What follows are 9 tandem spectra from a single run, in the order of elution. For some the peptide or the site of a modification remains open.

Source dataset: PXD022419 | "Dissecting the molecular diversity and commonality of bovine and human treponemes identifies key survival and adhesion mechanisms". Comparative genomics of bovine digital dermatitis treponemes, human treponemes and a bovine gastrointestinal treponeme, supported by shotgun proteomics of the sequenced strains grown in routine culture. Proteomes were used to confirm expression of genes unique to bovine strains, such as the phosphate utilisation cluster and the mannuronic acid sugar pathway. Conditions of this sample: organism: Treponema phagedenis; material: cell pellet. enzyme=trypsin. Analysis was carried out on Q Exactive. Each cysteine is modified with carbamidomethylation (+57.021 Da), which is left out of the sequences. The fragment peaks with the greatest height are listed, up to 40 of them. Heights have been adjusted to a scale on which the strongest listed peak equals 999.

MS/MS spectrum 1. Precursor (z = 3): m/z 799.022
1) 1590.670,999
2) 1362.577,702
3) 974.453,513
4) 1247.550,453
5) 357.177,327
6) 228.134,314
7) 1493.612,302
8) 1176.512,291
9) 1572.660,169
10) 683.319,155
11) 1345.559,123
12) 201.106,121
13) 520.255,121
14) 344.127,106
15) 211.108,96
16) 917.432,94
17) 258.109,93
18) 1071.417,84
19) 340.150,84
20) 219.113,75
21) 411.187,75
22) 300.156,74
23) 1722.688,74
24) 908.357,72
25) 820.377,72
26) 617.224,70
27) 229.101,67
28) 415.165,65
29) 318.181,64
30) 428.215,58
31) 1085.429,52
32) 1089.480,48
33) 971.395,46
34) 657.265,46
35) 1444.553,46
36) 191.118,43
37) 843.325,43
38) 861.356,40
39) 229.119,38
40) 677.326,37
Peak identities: 520.255 -> y5, 683.319 -> y6 +Y, 820.377 -> y7 +H, 917.432 -> y8 +P, 974.453 -> y9 +G, 1089.480 -> y10 +D, 1176.512 -> y11 +S, 1247.550 -> y12 +A, 1362.577 -> y13 +N(deam), 1493.612 -> y14 +M, 1590.670 -> y15 +P, 861.356 -> y16++ +M, 228.134 -> b2 +VQ, 357.177 -> b3 +E, 1345.559 -> y13-NH3, 1572.660 -> y15-H2O, 211.108 -> b2-NH3, 340.150 -> b3-NH3, 191.118 -> AF-CO internal, 201.106 -> MP-CO internal, 219.113 -> AF internal, 229.101 -> MP internal, 229.119 -> EV internal, 258.109 -> QE internal, 300.156 -> EVA internal, 318.181 -> VAF internal, 344.127 -> PMN(deam) internal, 415.165 -> PMN(deam)A internal, 428.215 -> QEVA internal, 617.224 -> PMN(deam)ASD internal
Leading candidate: VQEVAFMPMN(deam)ASDGPHYGANMK
Confidence in the match: near certain
Other possibilities: n/a
Modifications: deamidation on N10; Bond coverage: 14 of 21; Source protein: 34 kDa membrane antigen (tpd, A0A0B7H054); Residues whose order the peaks leave open: V1-Q2, V4-F6, G18-K22

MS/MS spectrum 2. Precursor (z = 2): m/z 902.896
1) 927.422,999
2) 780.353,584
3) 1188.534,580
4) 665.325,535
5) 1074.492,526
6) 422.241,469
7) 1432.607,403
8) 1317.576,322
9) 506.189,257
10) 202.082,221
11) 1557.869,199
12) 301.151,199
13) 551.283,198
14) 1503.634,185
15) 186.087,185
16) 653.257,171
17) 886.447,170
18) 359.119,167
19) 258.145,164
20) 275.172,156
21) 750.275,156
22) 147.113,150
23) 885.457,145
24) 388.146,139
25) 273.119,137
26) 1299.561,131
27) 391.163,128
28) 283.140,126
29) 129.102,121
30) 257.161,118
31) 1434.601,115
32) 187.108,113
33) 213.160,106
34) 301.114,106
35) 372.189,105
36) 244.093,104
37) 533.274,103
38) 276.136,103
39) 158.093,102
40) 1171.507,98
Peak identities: 147.113 -> y1 +K, 275.172 -> y2 +Q, 422.241 -> y3 +F, 1432.607 -> y11, 187.108 -> b2 +VS, 301.151 -> b3 +N, 372.189 -> b4 +A, 129.102 -> y1-H2O, 257.161 -> y2-H2O, 258.145 -> y2-NH3, 283.140 -> b3-H2O, 273.119 -> SNA internal, 301.114 -> NAD internal, 388.146 -> SNAD internal
Leading candidate: VSNADWDFFDNAFQK with an M+1 precursor
Confidence in the match: very likely
Other possibilities: n/a
Modifications: none; Bond coverage: 6 of 14; Source protein: Restriction endonuclease type IV Mrr domain-containing protein (TPHV1_130022, A0A0B7GQX1); Residues whose order the peaks leave open: V1-S2, D5-A12

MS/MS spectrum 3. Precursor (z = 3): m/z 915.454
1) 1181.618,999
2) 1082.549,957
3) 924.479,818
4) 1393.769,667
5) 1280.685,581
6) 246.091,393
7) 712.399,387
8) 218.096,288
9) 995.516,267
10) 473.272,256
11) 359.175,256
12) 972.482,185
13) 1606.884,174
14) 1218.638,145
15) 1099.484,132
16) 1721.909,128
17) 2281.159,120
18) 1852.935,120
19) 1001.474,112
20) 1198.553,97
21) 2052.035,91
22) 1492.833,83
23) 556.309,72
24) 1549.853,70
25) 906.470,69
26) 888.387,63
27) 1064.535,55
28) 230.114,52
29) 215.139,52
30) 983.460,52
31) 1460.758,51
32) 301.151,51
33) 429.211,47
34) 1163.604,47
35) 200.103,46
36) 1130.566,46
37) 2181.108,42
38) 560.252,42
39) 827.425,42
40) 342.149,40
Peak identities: 1280.685 -> y10, 246.091 -> b2 +MN, 359.175 -> b3 +L, 995.516 -> y18-H2O++, 342.149 -> b3-NH3, 218.096 -> a2
Leading candidate: MNLPDYNSPSALASFLKERDLGM(ox)R with an M+3 precursor
Confidence in the match: toss-up
Other possibilities: n/a

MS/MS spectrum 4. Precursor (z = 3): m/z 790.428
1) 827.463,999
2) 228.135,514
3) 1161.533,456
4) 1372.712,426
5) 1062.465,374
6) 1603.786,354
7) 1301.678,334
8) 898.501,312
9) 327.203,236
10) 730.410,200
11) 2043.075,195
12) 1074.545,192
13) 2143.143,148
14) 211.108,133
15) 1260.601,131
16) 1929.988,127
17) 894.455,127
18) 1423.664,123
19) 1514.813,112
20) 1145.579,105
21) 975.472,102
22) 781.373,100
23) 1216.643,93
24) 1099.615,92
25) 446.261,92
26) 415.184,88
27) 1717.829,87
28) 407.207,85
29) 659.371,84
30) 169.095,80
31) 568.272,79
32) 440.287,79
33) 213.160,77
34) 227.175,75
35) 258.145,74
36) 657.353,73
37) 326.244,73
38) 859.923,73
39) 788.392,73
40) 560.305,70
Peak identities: 446.261 -> y4, 560.305 -> y5 +N, 659.371 -> y6 +V, 730.410 -> y7 +A, 827.463 -> y8 +P, 898.501 -> y9 +A, 1603.786 -> y16, 1717.829 -> y17 +N, 1929.988 -> y19 +IV, 2043.075 -> y20 +L, 228.135 -> b2 +VQ, 327.203 -> b3 +V, 440.287 -> b4 +L, 1099.615 -> b10, 1301.678 -> b12 +SD, 1372.712 -> b13 +A, 211.108 -> b2-NH3, 213.160 -> VL internal, 227.175 -> LI internal, 326.244 -> VLI internal, 568.272 -> PAVNDA internal
Leading candidate: VQVLIVNPVDSDAVAPAVNDAIK and a sodium ion in place of a proton (+21.982 Da), position not fixed by the fragments
Confidence in the match: very likely
Other possibilities: n/a

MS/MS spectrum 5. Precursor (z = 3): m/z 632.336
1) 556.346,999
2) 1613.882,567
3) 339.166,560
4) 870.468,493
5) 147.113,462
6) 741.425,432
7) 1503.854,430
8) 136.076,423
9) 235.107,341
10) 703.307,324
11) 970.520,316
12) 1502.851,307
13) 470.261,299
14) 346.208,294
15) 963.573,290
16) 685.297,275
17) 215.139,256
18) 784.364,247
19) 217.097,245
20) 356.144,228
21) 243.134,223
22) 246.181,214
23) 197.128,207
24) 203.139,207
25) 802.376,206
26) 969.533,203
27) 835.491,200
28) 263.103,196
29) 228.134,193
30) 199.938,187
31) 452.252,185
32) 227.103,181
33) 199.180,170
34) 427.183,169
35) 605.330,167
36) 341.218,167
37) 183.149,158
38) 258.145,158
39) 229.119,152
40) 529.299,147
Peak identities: 147.113 -> y1 +K, 246.181 -> y2 +V, 835.491 -> y7, 1502.851 -> y13, 263.103 -> b2 +FD, 1613.882 -> y14-H2O, 703.307 -> b12-NH3++, 235.107 -> a2, 356.144 -> Q(deam)PE internal, 427.183 -> PEEA internal, 136.076 -> immonium Y, 1503.854 -> y13 13C
Leading candidate: FDQ(deam)PEEALKEYALLVK with an M+1 precursor
Confidence in the match: toss-up
Other possibilities: FDQPEEALKEYALLVK with an M+2 precursor - long shot
A deamidated peptide is hard to tell from a heavier isotope of the unmodified one.

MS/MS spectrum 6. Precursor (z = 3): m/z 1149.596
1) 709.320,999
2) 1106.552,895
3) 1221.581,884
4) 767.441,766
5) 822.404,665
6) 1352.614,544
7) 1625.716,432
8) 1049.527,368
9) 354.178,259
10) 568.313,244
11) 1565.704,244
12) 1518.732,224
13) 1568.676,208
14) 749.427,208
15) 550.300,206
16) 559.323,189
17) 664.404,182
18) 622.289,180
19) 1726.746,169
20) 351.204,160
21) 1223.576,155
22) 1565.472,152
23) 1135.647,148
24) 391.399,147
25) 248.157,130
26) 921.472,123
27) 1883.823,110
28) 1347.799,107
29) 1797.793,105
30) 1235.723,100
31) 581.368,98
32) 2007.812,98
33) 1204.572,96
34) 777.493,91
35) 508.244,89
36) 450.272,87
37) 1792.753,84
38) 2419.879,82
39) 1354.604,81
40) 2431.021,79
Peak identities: 508.244 -> y4, 622.289 -> y5 +N, 709.320 -> y6 +S, 822.404 -> y7 +I, 921.472 -> y8 +V, 1049.527 -> y10 +GA, 1106.552 -> y11 +G, 1221.581 -> y12 +N(deam), 1352.614 -> y13 +M, 1625.716 -> y16 +GSE, 1797.793 -> y18 +AT, 767.441 -> b7, 1135.647 -> b11, 1347.799 -> b13 +VL, 749.427 -> b7-H2O, 559.323 -> b11-H2O++, 354.178 -> PQQ internal, 568.313 -> PQQTI internal, 581.368 -> PIGTVL internal
Leading candidate: AKPQQTIPIGTVLTLSATGSEMN(deam)GGAVISNMETK with an M+1 precursor
Confidence in the match: very likely
Other possibilities: n/a
Modifications: deamidation on N23; Bond coverage: 14 of 33; Source protein: Iron-containing alcohol dehydrogenase (bdhA, A0A0B7GZQ6); Residues whose order the peaks leave open: A1-I7, P8-T11, V12-L13, T14-S16, A17-T18, G19-E21, G25-A26, M31-K34

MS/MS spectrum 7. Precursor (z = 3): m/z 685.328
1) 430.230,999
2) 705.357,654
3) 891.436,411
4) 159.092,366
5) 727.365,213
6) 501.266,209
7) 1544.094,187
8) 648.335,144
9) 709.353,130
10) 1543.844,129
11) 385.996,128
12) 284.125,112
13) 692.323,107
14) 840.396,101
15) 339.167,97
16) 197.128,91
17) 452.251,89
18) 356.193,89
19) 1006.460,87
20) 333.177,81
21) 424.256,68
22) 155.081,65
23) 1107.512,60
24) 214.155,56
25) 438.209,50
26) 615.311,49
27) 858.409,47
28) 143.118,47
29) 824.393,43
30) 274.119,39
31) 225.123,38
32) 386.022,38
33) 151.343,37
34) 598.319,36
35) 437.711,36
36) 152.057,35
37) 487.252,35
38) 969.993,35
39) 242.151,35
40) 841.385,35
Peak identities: 333.177 -> y3 +GEK, 430.230 -> y4 +P, 501.266 -> y5 +A, 648.335 -> y6 +F, 705.357 -> y7 +G, 891.436 -> y8 +W, 1006.460 -> y9 +D, 1107.512 -> y10 +T, 242.151 -> b2 +QI, 356.193 -> b3 +N, 598.319 -> b5 +IE, 727.365 -> b6 +E, 437.711 -> y8-NH3++, 225.123 -> b2-NH3, 339.167 -> b3-NH3, 452.251 -> b4-NH3, 709.353 -> b6-H2O, 214.155 -> a2, 155.081 -> PG internal, 284.125 -> PGE internal, 159.092 -> immonium W, 438.209 -> y8-NH3++ 13C
Leading candidate: QINIEEM(ox)ATDWGFAPGEK with an M+2 precursor
Confidence in the match: very likely
Other possibilities: n/a
Modifications: oxidation on M7; Bond coverage: 12 of 17; Residues whose order the peaks leave open: Q1-I2, I4-E5, M7-A8, G16-K18

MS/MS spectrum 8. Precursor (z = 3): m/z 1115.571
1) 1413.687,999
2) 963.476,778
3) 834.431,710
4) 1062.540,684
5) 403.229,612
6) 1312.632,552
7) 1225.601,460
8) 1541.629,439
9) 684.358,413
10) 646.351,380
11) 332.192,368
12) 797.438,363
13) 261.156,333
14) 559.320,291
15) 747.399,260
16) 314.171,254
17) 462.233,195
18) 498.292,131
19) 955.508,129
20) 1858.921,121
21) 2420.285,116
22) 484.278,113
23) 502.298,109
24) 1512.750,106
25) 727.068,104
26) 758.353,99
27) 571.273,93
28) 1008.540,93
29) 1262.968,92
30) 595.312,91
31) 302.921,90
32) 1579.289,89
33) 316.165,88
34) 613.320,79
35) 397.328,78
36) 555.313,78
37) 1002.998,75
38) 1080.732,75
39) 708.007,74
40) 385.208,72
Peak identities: 261.156 -> y3 +GGK, 332.192 -> y4 +A, 403.229 -> y5 +A, 502.298 -> y6 +V, 559.320 -> y7 +G, 646.351 -> y8 +S, 747.399 -> y9 +T, 834.431 -> y10 +S, 963.476 -> y11 +E, 1062.540 -> y12 +V, 1225.601 -> y13 +Y, 1312.632 -> y14 +S, 1413.687 -> y15 +T, 1512.750 -> y16 +V, 314.171 -> b3 +EAL, 498.292 -> b5 +LA, 613.320 -> b6 +D, 684.358 -> b7 +A, 797.438 -> b8 +I, 955.508 -> b10 +GT, 595.312 -> b6-H2O, 1008.540 -> b11-H2O
Leading candidate: EALLADAIGTAIGAAM(ox)GTSTVTSYVESTSGVAAGGK with an M+1 precursor
Confidence in the match: very likely
Other possibilities: n/a
Modifications: oxidation on M16; Bond coverage: 20 of 35; Residues whose order the peaks leave open: E1-L3, L4-A5, G9-T10, A11-T20, G34-K36

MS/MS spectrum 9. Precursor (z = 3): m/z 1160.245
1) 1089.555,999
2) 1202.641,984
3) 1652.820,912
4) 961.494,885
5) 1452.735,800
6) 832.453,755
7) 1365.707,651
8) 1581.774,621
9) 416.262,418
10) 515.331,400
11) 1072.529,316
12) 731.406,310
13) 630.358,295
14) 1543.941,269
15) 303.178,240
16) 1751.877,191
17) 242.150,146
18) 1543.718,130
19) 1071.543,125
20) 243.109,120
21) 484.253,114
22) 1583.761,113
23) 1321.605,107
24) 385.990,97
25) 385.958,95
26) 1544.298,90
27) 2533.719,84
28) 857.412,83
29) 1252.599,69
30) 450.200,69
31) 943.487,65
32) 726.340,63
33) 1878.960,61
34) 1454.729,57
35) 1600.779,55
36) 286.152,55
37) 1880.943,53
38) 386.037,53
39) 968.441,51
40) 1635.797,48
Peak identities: no ion series assigned
Leading candidate: none found